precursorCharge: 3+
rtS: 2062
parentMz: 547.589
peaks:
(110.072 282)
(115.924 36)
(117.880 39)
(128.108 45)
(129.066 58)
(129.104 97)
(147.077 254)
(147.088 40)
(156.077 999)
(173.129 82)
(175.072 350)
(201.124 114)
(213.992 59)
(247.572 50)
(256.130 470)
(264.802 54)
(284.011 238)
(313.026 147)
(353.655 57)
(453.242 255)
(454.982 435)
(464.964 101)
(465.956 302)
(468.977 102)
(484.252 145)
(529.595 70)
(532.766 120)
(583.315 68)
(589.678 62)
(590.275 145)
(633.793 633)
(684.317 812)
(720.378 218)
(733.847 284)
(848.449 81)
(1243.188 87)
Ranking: {"SSVTSDSEGAHVNTLH": "99%"}
Explained intensity: 69%
Taxon: Homo sapiens
Observed mass: 1639.745 Da
Peak labels: 156.077: y1 +H, 484.252: y4 +NTL, 583.315: y5 +V, 720.378: y6 +H, 848.449: y8 +GA, 532.766: y10++ +SE, 590.275: y11++ +D, 633.793: y12++ +S, 684.317: y13++ +T, 733.847: y14++ +V, 175.072: b2 +SS, 256.130: b3-H2O, 147.077: a2, 129.066: internal-GA, 173.129: internal-VT-CO, 201.124: internal-VT, 110.072: H immonium

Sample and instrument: Species of origin: Homo sapiens. These are HCD spectra.